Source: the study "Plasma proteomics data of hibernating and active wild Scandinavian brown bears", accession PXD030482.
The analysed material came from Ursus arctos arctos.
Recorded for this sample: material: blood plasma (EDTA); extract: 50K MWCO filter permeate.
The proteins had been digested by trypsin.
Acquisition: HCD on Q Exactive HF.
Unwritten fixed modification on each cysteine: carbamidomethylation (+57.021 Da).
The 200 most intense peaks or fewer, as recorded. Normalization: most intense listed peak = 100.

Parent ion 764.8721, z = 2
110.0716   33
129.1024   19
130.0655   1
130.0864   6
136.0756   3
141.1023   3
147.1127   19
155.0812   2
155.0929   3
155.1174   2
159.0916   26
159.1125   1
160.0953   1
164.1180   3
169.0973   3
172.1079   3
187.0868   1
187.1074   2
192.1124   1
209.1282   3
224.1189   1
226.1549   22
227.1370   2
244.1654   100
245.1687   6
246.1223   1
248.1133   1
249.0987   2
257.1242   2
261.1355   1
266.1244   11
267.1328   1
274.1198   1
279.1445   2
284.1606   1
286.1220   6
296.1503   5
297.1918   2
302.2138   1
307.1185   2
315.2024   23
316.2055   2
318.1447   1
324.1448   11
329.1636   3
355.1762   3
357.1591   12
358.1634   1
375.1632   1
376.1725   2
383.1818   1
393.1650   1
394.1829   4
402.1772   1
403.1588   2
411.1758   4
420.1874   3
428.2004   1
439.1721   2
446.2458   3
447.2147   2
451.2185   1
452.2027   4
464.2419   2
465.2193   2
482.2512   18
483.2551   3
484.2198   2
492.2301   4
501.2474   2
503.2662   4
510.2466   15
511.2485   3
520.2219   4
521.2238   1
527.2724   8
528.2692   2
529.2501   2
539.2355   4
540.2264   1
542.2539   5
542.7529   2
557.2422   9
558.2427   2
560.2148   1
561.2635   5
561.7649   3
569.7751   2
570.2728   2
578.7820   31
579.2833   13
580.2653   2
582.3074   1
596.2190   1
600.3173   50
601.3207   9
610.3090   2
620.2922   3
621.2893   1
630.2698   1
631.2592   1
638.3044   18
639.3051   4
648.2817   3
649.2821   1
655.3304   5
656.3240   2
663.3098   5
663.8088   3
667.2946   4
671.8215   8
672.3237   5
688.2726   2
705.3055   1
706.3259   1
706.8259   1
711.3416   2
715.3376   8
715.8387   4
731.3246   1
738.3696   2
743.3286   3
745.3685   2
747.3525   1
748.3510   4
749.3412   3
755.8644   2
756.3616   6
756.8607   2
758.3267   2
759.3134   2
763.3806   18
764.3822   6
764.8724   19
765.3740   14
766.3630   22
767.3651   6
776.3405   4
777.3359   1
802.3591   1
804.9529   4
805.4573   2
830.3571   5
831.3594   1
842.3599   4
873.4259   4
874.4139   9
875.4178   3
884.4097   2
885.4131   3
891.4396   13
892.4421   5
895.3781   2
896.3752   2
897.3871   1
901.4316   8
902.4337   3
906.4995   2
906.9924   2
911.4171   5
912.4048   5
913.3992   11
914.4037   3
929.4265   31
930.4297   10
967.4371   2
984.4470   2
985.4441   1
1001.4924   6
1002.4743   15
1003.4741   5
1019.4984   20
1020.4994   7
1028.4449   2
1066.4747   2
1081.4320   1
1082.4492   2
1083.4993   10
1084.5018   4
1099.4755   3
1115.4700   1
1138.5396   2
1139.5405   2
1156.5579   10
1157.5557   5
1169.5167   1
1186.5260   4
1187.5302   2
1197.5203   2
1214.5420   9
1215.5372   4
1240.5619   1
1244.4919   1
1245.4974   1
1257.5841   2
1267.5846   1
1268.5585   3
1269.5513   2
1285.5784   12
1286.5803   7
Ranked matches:
  VSWHQQYPGMAPK 99%
Theoretical neutral mass: 1527.7293 Da
Matched intensity: 75%
Backbone bonds with an ion: 11 of 12
Order taken from the database: Q6-Y7
Labelled peaks: 110.0716 -> Imm-H, 129.1024 -> y1-H2O, 130.0864 -> y1-NH3, 136.0756 -> Imm-Y, 147.1127 -> y1, 155.0812 -> int PG, 159.0916 -> Imm-W, 159.1125 -> a2, 160.0953 -> Imm-W isotope, 169.0973 -> b2-H2O, 187.1074 -> b2, 226.1549 -> y2-H2O, 227.1370 -> y2-NH3, 244.1654 -> y2, 245.1687 -> y2 isotope, 246.1223 -> int SW-CO, 257.1242 -> int QQ, 266.1244 -> int HQ, 274.1198 -> int SW, 286.1220 -> int PGM, 296.1503 -> int WH-CO, 297.1918 -> y3-H2O, 315.2024 -> y3, 316.2055 -> y3 isotope, 318.1447 -> int YPG, 324.1448 -> int WH, 355.1762 -> b3-H2O, 357.1591 -> int PGMA, 358.1634 -> int PGMA isotope, 393.1650 -> int SWH-H2O, 394.1829 -> int HQQ, 411.1758 -> int SWH, 420.1874 -> int QQY, 446.2458 -> y4, 452.2027 -> int WHQ, 465.2193 -> b7++, 482.2512 -> a4, 483.2551 -> a4 isotope, 492.2301 -> b4-H2O, 503.2662 -> y5, 510.2466 -> b4, 511.2485 -> b4 isotope, 539.2355 -> int SWHQ, 542.2539 -> b9++, 542.7529 -> b9++ isotope, 570.2728 -> y10-NH3++, 578.7820 -> y10++, 579.2833 -> y10++ isotope, 580.2653 -> int WHQQ, 600.3173 -> y6, 601.3207 -> y6 isotope, 610.3090 -> a5, 620.2922 -> b5-H2O, 638.3044 -> b5, 639.3051 -> b5 isotope, 663.3098 -> y11-NH3++, 663.8088 -> y11-NH3++ isotope, 671.8215 -> y11++, 672.3237 -> y11++ isotope, 706.3259 -> y12-H2O++, 706.8259 -> y12-NH3++, 715.3376 -> y12++, 715.8387 -> y12++ isotope, 748.3510 -> b6-H2O, 749.3412 -> b6-NH3, 755.8644 -> precursor-H2O++, 756.3616 -> precursor-NH3++, 756.8607 -> precursor-NH3++ isotope, 764.8724 -> precursor++, 765.3740 -> precursor++ isotope, 874.4139 -> y8-NH3, 875.4178 -> y8-NH3 isotope, 891.4396 -> y8, 892.4421 -> y8 isotope, 901.4316 -> a7, 902.4337 -> a7 isotope, 911.4171 -> b7-H2O, 912.4048 -> b7-NH3, 929.4265 -> b7, 930.4297 -> b7 isotope, 1002.4743 -> y9-NH3, 1003.4741 -> y9-NH3 isotope, 1019.4984 -> y9, 1020.4994 -> y9 isotope, 1066.4747 -> b9-NH3, 1083.4993 -> b9, 1084.5018 -> b9 isotope, 1156.5579 -> y10, 1157.5557 -> y10 isotope, 1197.5203 -> b10-NH3, 1214.5420 -> b10, 1215.5372 -> b10 isotope, 1257.5841 -> a11, 1268.5585 -> b11-NH3, 1269.5513 -> b11-NH3 isotope, 1285.5784 -> b11, 1286.5803 -> b11 isotope